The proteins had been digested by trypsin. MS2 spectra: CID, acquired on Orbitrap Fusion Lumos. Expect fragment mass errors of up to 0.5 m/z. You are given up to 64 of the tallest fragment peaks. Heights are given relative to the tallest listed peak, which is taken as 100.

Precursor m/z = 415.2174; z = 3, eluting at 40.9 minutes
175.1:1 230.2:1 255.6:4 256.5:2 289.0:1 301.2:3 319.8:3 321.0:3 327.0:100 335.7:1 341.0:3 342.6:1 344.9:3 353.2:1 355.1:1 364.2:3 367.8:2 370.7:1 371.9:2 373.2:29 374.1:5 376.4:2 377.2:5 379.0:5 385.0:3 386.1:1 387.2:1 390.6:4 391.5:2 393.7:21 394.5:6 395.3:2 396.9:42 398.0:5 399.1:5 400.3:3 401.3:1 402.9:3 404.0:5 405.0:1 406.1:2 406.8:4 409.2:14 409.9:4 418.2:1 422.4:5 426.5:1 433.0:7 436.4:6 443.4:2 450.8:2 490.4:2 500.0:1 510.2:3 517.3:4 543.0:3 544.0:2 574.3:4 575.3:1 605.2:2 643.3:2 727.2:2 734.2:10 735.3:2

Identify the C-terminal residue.
Arginine (R).

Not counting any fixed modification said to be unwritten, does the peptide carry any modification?
Yes, as follows: a TMT 6/10/11-plex tag on the N-terminus and carbamidomethylation on C5.

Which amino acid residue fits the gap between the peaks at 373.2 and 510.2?
The gap is 137.0, which matches histidine (H), residue mass 137.1.

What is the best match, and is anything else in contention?
[TMT6plex]-STVGC[Carbamidomethyl]HPTR
Match confidence: high

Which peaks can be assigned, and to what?
- 373.2: y3
- 510.2: y4
- 255.6: y4(2+)
- 727.2: y6
- 364.2: y6(2+)
- 517.3: b3
- 574.3: b4
- 734.2: b5
- 409.2: prec-18(3+)
- 374.1: y3 isotope
- 575.3: b4 isotope
- 735.3: b5 isotope

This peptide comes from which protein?
Deoxyribonuclease TATDN1 (Tatdn1, A0A8I6AHP3), residues 72 to 80 (not unique: other genes encoding it, 1).